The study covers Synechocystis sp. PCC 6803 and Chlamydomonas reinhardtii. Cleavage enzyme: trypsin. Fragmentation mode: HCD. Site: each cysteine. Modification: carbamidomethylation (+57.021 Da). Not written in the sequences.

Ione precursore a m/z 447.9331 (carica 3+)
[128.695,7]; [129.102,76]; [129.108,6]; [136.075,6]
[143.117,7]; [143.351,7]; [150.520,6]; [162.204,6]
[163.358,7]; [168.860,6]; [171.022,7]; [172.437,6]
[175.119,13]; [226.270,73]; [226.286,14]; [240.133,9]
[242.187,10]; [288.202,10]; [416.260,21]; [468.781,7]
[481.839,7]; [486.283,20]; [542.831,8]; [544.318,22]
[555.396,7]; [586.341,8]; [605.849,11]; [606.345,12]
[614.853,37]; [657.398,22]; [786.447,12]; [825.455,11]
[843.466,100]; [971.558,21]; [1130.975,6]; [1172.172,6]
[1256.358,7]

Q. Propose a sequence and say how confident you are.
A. LGSLKGELQQLR (prob. 99%)

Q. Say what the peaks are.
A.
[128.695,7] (unassigned); [129.102,76] (unassigned); [129.108,6] (unassigned); [136.075,6] (unassigned)
[143.117,7] (a2); [143.351,7] (unassigned); [150.520,6] (unassigned); [162.204,6] (unassigned)
[163.358,7] (unassigned); [168.860,6] (unassigned); [171.022,7] (unassigned); [172.437,6] (unassigned)
[175.119,13] (y1); [226.270,73] (unassigned); [226.286,14] (unassigned); [240.133,9] (b3-H2O)
[242.187,10] (internal LK); [288.202,10] (y2); [416.260,21] (y3); [468.781,7] (unassigned)
[481.839,7] (unassigned); [486.283,20] (y8^2+); [542.831,8] (y9^2+); [544.318,22] (y4)
[555.396,7] (unassigned); [586.341,8] (y10^2+); [605.849,11] (y11-H2O^2+); [606.345,12] (y11-NH3^2+)
[614.853,37] (y11^2+); [657.398,22] (y5); [786.447,12] (y6); [825.455,11] (y7-H2O)
[843.466,100] (y7); [971.558,21] (y8); [1130.975,6] (unassigned); [1172.172,6] (unassigned)
[1256.358,7] (unassigned)

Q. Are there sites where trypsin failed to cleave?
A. Yes; the enzyme missed 1, after K5.

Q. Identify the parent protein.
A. Uncharacterized protein (CHLRE_14g617900v5, A8HNX3, Chlamydomonas reinhardtii), residues 21 to 32.

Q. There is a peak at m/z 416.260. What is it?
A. Ion y3 is the peak at m/z 416.260: the last 3 residues (QLR), charge 1+.